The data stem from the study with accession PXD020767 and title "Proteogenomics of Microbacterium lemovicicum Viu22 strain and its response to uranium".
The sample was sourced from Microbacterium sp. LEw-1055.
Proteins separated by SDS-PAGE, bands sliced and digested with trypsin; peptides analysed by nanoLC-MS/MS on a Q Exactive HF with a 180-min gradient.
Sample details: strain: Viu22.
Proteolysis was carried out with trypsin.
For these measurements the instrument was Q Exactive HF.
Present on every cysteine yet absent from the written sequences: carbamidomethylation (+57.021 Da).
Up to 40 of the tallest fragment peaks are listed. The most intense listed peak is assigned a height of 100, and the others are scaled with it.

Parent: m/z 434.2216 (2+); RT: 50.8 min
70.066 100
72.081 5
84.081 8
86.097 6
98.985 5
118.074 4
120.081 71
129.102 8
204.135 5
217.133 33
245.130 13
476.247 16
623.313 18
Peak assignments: 204.14 y2 +GK, 476.25 y5 +SAN, 623.31 y6 +F, 245.13 b2 +FP, 129.10 y1-H2O, 217.13 a2, 70.07 Imm-P, 84.08 Imm-K-NH3, 120.08 Imm-F
ID: FPFSANGK (90%)
PTMs: none
Chemical formula: C41H58N10O11
Theoretical neutral mass: 866.4287 Da
Precursor error: -0.0 ppm
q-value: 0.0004
Neutral mass: 866.429 Da